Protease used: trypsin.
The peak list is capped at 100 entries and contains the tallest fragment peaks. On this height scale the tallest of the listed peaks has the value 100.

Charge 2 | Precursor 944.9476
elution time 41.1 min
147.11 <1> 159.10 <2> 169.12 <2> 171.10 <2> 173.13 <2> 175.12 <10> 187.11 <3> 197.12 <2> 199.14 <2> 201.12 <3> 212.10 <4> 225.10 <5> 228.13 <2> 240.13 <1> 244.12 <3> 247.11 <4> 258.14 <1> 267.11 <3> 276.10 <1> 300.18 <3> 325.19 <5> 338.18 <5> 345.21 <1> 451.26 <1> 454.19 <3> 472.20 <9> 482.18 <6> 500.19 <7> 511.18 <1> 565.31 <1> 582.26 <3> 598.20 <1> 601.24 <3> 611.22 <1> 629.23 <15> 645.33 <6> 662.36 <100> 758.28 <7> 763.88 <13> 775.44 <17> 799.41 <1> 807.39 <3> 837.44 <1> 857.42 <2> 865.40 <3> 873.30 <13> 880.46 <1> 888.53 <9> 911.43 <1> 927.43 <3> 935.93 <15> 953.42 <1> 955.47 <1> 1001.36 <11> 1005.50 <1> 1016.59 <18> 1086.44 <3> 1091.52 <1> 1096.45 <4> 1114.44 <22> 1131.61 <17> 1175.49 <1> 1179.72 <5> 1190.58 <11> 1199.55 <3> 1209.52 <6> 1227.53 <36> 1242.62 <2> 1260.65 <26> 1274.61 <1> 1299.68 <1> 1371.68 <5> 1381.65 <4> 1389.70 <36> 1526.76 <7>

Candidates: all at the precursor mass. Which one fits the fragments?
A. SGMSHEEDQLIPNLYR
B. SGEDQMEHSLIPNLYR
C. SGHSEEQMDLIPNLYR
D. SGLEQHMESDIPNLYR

A. b and y ions matched to peaks: 22 for A, 10 for B, 10 for C and 9 for D.

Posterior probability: 99%
Matched peaks:
y1 175.12
internal-PN 212.10
internal-SH 225.10
internal-NL 228.13
internal-HE 267.11
b3 276.10
internal-IPN 325.19
y2 338.18
y3 451.26
a5 472.20
b5-H2O 482.18
b5 500.19
internal-HEED 511.18
y4 565.31
a6 601.24
b6-H2O 611.22
b6 629.23
y5-NH3 645.33
y5 662.36
b7 758.28
y12^2+ 763.88
y6 775.44
y13^2+ 807.39
b8 873.30
y7 888.53
precursor-H2O^2+ 935.93
b9 1001.36
y8 1016.59
b10-H2O 1096.45
b10 1114.44
y9 1131.61
b11-H2O 1209.52
b11 1227.53
y10 1260.65
y11-H2O 1371.68
y11 1389.70
y12 1526.76